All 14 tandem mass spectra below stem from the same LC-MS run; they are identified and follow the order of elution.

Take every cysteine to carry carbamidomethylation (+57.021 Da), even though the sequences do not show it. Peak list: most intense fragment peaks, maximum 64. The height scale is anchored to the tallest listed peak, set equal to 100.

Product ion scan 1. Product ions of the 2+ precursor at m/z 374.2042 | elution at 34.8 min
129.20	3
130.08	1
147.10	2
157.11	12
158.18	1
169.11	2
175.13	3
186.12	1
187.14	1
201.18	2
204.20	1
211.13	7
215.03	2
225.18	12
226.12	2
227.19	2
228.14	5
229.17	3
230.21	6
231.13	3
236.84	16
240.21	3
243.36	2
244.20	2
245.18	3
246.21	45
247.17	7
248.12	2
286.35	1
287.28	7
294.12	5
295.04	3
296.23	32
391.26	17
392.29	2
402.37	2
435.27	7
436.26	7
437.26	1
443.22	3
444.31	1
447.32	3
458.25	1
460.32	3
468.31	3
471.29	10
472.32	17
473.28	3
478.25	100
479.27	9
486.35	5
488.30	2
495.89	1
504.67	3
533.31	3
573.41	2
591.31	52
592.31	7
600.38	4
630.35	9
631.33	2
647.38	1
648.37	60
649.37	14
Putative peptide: VGLSESR (99%)
PTMs: none | Calculated mass: 746.3923 Da | Explained intensity: 60% | Backbone bonds with an ion: 6 of 6
Fragment ions: 129.20 a2, 157.11 b2, 175.13 y1, 244.20 y2-H2O, 245.18 y2-NH3, 296.23 y5 2+, 391.26 y3, 392.29 y3 M+1, 460.32 y4-H2O, 468.31 b5-H2O, 478.25 y4, 479.27 y4 M+1, 486.35 b5, 591.31 y5, 592.31 y5 M+1, 630.35 y6-H2O, 648.37 y6, 649.37 y6 M+1

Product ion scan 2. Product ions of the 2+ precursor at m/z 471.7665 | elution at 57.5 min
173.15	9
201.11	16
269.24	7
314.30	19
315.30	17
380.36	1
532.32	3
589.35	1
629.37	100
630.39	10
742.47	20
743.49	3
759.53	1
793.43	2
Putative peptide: SLLPADAQK (90%)
PTMs: none | Calculated mass: 941.5182 Da | Explained intensity: 86% | Backbone bonds with an ion: 3 of 8
Fragment ions: 173.15 a2, 201.11 b2, 314.30 b3, 532.32 y5, 629.37 y6, 630.39 y6 M+1, 742.47 y7, 743.49 y7 M+1

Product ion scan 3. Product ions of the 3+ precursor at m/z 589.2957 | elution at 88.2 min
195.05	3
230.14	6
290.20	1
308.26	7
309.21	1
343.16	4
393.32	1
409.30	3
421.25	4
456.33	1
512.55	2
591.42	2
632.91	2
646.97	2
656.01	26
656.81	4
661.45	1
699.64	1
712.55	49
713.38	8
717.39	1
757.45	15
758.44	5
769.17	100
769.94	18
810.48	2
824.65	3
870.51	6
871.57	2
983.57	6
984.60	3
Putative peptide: TQLLEDDSLRADYAR (90%)
PTMs: none | Calculated mass: 1764.8642 Da | Explained intensity: 67% | Backbone bonds with an ion: 5 of 14
Fragment ions: 230.14 b2, 343.16 b3, 409.30 y3, 456.33 b4, 591.42 y10 2+, 646.97 y11-H2O 2+, 656.01 y11 2+, 712.55 y12 2+, 769.17 y13 2+

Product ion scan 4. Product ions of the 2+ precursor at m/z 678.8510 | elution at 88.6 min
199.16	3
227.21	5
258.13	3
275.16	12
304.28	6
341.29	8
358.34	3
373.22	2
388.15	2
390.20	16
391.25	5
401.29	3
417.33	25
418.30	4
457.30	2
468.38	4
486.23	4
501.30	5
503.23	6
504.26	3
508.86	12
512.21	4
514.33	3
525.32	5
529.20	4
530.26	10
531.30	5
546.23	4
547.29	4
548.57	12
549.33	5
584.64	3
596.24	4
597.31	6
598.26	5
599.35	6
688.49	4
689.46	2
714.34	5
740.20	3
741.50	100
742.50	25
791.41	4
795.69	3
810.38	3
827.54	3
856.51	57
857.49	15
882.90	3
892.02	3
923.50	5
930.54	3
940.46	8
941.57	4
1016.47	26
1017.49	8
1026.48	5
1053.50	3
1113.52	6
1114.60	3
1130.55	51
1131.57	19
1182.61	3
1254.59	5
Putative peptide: IINCDPNILER (99%)
PTMs: only the fixed ones | Calculated mass: 1355.6867 Da | Explained intensity: 71% | Backbone bonds with an ion: 8 of 10
Fragment ions: 199.16 a2, 227.21 b2, 304.28 y2, 341.29 b3, 417.33 y3, 418.30 y3 M+1, 501.30 b4, 508.86 y8 2+, 530.26 y4, 599.35 b5-NH3, 741.50 y6, 742.50 y6 M+1, 810.38 b7-NH3, 827.54 b7, 856.51 y7, 857.49 y7 M+1, 923.50 b8-NH3, 940.46 b8, 941.57 b8 M+1, 1016.47 y8, 1017.49 y8 M+1, 1053.50 b9, 1113.52 y9-NH3, 1114.60 y9-NH3 M+1, 1130.55 y9, 1131.57 y9 M+1, 1182.61 b10

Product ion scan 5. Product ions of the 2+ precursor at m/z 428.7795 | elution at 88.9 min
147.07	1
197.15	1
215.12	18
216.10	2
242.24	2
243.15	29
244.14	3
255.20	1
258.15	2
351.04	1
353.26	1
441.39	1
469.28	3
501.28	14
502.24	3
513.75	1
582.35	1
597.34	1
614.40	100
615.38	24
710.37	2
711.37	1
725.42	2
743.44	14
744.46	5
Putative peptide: IELLLQK (85%) / LEILLQK (5%) / IEIIIQK (5%)
PTMs: none | Calculated mass: 855.5430 Da | Explained intensity: 92% | Backbone bonds with an ion: 6 of 6
Fragment ions (first sequence): 147.07 y1, 215.12 a2, 243.15 b2, 469.28 b4, 501.28 y4, 502.24 y4 M+1, 582.35 b5, 614.40 y5, 615.38 y5 M+1, 710.37 b6, 711.37 b6 M+1, 743.44 y6, 744.46 y6 M+1

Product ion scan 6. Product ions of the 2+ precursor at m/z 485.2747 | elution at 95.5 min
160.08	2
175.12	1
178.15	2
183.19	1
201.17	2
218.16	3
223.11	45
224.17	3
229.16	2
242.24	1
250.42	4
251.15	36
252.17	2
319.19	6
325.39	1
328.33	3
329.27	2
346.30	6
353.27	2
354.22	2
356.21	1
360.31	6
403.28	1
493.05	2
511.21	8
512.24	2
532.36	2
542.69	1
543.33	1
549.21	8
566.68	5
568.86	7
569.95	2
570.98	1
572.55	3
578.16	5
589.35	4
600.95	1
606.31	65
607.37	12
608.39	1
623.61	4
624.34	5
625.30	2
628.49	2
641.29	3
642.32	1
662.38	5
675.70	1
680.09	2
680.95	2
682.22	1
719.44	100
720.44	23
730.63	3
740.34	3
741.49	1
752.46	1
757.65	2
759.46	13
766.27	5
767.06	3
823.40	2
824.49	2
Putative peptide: SYLFLQAK (99%)
PTMs: none | Calculated mass: 968.5331 Da | Explained intensity: 69% | Backbone bonds with an ion: 6 of 7
Fragment ions: 218.16 y2, 223.11 a2, 251.15 b2, 360.31 y6 2+, 511.21 b4, 512.24 b4 M+1, 589.35 y5-NH3, 606.31 y5, 607.37 y5 M+1, 624.34 b5, 625.30 b5 M+1, 719.44 y6, 720.44 y6 M+1, 823.40 b7

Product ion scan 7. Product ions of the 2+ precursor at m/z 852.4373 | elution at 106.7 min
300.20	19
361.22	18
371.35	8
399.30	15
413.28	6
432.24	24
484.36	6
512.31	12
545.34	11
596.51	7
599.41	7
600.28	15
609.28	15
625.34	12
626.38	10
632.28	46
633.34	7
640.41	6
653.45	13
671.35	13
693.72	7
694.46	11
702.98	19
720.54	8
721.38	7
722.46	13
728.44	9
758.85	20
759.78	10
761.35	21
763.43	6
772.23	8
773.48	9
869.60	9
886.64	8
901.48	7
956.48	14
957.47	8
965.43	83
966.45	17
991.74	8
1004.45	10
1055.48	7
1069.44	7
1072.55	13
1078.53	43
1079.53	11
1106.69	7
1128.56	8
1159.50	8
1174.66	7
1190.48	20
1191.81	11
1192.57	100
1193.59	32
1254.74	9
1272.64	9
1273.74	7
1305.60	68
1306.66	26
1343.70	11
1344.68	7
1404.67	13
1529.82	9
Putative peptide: VEAVINLM(ox)GESIAGER (99%)
PTMs: oxidation on M8 | Calculated mass: 1702.8560 Da | Explained intensity: 72% | Backbone bonds with an ion: 11 of 15
Fragment ions: 300.20 b3, 361.22 y3, 399.30 b4, 432.24 y4, 484.36 a5, 512.31 b5, 545.34 y5, 609.28 b6-NH3, 626.38 b6, 632.28 y6, 633.34 y6 M+1, 653.45 y12 2+, 702.98 y13 2+, 722.46 b7-NH3, 761.35 y7, 965.43 y9, 966.45 y9 M+1, 1055.48 b10-NH3, 1072.55 b10, 1078.53 y10, 1079.53 y10 M+1, 1159.50 b11, 1174.66 y11-H2O, 1192.57 y11, 1193.59 y11 M+1, 1254.74 b12-H2O, 1272.64 b12, 1273.74 b12 M+1, 1305.60 y12, 1306.66 y12 M+1, 1343.70 b13, 1344.68 b13 M+1, 1404.67 y13, 1529.82 b15

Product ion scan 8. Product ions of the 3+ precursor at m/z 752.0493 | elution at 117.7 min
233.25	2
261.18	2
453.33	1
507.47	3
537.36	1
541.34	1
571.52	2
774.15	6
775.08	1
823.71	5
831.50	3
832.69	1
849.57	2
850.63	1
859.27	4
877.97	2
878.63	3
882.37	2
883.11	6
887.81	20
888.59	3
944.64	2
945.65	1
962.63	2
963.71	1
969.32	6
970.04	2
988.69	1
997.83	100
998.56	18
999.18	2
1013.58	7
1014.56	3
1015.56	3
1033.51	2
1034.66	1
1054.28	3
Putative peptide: FIGYGAVLEYKPYTDTNFR (99%)
PTMs: none | Calculated mass: 2253.1106 Da | Explained intensity: 70% | Backbone bonds with an ion: 7 of 18
Fragment ions: 233.25 a2, 507.47 y8 2+, 774.15 y12 2+, 823.71 y13 2+, 878.63 y15-H2O 2+, 887.81 y15 2+, 969.32 y16 2+, 997.83 y17 2+, 1013.58 y8, 1014.56 y8 M+1, 1054.28 y18 2+

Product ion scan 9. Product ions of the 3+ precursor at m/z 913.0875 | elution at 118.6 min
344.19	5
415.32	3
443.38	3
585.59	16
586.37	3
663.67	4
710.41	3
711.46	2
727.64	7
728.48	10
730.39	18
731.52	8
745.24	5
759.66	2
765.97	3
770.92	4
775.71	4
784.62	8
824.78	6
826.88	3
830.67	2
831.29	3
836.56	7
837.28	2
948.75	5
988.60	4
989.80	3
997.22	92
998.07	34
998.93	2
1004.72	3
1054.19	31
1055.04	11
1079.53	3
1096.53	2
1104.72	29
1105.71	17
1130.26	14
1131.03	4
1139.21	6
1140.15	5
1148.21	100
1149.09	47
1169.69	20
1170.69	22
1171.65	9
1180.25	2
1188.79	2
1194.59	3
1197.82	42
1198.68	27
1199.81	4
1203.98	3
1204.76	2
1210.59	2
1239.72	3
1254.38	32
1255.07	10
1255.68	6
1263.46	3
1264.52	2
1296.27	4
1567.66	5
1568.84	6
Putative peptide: VMLVSTNPGFNDMHDSFDPISEER (90%)
PTMs: none | Calculated mass: 2736.2160 Da | Explained intensity: 51% | Backbone bonds with an ion: 9 of 23
Fragment ions: 344.19 b3, 443.38 b4, 728.48 b7-NH3, 730.39 y6, 731.52 y6 M+1, 745.24 b7, 997.22 y17 2+, 1004.72 b18 2+, 1054.19 y18 2+, 1079.53 y9, 1104.72 y19 2+, 1148.21 y20 2+, 1194.59 y10, 1197.82 y21 2+, 1254.38 y22 2+

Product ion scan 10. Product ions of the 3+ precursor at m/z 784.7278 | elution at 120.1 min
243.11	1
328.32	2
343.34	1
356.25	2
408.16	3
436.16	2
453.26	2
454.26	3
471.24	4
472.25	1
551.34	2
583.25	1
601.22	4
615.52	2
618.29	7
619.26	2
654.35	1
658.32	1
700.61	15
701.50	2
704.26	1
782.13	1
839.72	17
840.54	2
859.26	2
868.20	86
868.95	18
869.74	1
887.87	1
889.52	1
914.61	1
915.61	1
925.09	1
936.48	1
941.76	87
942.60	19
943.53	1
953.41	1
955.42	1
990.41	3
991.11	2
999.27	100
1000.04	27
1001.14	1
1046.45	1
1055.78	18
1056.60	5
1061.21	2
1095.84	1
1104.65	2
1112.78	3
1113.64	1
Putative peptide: GANLDFGDYGLQAVEEGRLTAR (90%)
PTMs: none | Calculated mass: 2351.1506 Da | Explained intensity: 79% | Backbone bonds with an ion: 9 of 21
Fragment ions: 356.25 b4, 454.26 b5-NH3, 471.24 b5, 472.25 b5 M+1, 601.22 b6-NH3, 615.52 y11 2+, 618.29 b6, 619.26 b6 M+1, 700.61 y13 2+, 839.72 y15 2+, 868.20 y16 2+, 868.95 b17 2+, 941.76 y17 2+, 999.27 y18 2+, 1055.78 y19 2+, 1112.78 y20 2+

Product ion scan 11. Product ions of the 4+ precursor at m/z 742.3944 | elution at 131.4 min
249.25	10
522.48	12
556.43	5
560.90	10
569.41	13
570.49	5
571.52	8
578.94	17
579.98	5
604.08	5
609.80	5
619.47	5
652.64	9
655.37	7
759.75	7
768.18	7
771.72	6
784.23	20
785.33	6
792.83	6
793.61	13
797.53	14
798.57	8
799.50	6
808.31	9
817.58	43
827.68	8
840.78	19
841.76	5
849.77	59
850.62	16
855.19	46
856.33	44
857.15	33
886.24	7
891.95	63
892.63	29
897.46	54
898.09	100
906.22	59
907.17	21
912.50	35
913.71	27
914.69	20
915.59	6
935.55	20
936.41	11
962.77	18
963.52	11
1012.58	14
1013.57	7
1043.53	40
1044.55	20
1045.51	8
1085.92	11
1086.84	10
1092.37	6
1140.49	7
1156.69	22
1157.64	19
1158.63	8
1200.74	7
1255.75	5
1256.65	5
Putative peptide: YLQLHEIDKDPMTLIIMDIDFFKK (99%)
PTMs: none | Calculated mass: 2965.5333 Da | Explained intensity: 49% | Backbone bonds with an ion: 16 of 23
Fragment ions: 249.25 a2, 522.48 y8 2+, 569.41 y4, 570.49 y4 M+1, 578.94 y9 2+, 609.80 y15 3+, 652.64 y16 3+, 655.37 b5, 792.83 b13 2+, 797.53 y6, 798.57 y6 M+1, 808.31 y13 2+, 817.58 y20 3+, 849.77 b14 2+, 855.19 y21 3+, 897.46 b7, 906.22 b15 2+, 912.50 y7, 962.77 b16 2+, 1012.58 b8, 1013.57 b8 M+1, 1043.53 y8, 1044.55 y8 M+1, 1085.92 b18 2+, 1092.37 y18 2+, 1140.49 b9, 1156.69 y9 or y19 2+, 1255.75 b10, 1256.65 b10 M+1

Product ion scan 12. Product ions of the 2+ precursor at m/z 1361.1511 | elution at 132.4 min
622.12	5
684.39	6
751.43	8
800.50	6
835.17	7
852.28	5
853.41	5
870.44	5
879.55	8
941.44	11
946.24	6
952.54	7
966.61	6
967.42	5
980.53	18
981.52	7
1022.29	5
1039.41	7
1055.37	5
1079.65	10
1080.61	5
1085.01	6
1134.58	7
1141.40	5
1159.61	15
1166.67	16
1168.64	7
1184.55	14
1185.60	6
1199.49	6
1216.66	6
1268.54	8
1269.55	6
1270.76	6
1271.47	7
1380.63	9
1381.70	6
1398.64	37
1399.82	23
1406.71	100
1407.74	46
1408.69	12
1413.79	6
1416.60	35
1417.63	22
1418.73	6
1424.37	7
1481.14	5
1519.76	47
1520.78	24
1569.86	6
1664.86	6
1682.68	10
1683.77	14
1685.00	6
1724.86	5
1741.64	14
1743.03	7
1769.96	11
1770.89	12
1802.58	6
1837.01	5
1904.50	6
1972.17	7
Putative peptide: VYSALSMAESYLTPEVTQEDAAFAK (90%)
PTMs: none | Calculated mass: 2720.2891 Da | Explained intensity: 59% | Backbone bonds with an ion: 9 of 24
Fragment ions: 751.43 y7, 879.55 y8, 952.54 b9, 980.53 y9, 981.52 y9 M+1, 1039.41 b10, 1079.65 y10, 1080.61 y10 M+1, 1184.55 b11-H2O, 1398.64 b13-H2O, 1399.82 b13-H2O M+1, 1406.71 y13, 1407.74 y13 M+1, 1416.60 b13, 1417.63 b13 M+1, 1519.76 y14, 1520.78 y14 M+1, 1664.86 y15-H2O, 1724.86 b16-NH3, 1769.96 y16, 1770.89 y16 M+1

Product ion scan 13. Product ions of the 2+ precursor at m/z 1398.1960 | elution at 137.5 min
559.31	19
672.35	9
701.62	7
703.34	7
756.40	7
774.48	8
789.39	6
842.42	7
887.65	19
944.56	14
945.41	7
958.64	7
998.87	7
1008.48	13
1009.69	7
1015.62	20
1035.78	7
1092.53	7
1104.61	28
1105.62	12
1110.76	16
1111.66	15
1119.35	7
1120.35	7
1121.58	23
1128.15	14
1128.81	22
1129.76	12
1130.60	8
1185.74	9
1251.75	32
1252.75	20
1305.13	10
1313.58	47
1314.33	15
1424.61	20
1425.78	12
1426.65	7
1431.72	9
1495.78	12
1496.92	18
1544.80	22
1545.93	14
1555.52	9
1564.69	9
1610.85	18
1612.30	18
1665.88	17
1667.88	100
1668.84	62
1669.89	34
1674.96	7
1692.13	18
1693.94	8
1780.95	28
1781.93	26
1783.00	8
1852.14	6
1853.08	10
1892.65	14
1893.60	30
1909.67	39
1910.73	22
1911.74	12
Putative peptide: AVGPYSQAIQIGDMLFCSGQISIDPK (99%)
PTMs: only the fixed ones | Calculated mass: 2794.3670 Da | Explained intensity: 58% | Backbone bonds with an ion: 14 of 25
Fragment ions: 559.31 y5, 672.35 y6, 703.34 b7, 756.40 b8-H2O, 774.48 b8, 887.65 b9, 944.56 y9, 945.41 y9 M+1, 1015.62 b10, 1104.61 y10, 1105.62 y10 M+1, 1110.76 b11-H2O, 1128.81 b11, 1129.76 b11 M+1, 1185.74 b12, 1251.75 y11, 1252.75 y11 M+1, 1313.58 y24 2+, 1431.72 b14, 1495.78 y13, 1544.80 b15, 1545.93 b15 M+1, 1610.85 y14, 1667.88 y15, 1668.84 y15 M+1, 1674.96 b16-NH3, 1692.13 b16, 1780.95 y16, 1781.93 y16 M+1, 1852.14 b17

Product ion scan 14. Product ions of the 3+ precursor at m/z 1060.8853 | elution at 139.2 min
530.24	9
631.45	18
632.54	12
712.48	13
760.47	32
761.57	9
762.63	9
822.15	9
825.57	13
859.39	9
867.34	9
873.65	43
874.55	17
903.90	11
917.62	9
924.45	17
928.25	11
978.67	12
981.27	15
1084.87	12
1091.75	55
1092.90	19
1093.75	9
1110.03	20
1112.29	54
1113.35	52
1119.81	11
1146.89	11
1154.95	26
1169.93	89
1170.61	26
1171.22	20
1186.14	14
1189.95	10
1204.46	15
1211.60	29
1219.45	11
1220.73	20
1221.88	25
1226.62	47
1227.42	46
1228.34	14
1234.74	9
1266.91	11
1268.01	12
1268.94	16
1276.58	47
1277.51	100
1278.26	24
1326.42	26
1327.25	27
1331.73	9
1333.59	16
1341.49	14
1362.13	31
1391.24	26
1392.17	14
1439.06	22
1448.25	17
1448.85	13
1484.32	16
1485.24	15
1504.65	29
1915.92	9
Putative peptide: ITDEAVTLDGNHPLAGQDLEFAIEMVLIR (99%)
PTMs: none | Calculated mass: 3179.6173 Da | Explained intensity: 47% | Backbone bonds with an ion: 14 of 28
Fragment ions: 530.24 b5, 631.45 y5, 712.48 b7-H2O, 760.47 y6, 761.57 y6 M+1, 825.57 b8-H2O, 867.34 b17 2+, 873.65 y7, 874.55 y7 M+1, 924.45 b18 2+, 981.27 b19 2+, 1091.75 y9, 1092.90 y9 M+1, 1112.29 y20 2+, 1154.95 b22 2+, 1169.93 y21 2+, 1220.73 y10, 1226.62 y22 2+, 1266.91 b24-H2O 2+ or b12, 1276.58 y23 2+, 1326.42 y24 2+, 1333.59 y11, 1341.49 b25 2+, 1362.13 y25 2+, 1448.85 y12

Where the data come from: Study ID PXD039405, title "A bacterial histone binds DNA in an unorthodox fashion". The digestion used trypsin. Frag. method: CID. Expect fragment mass errors of up to 0.5 m/z.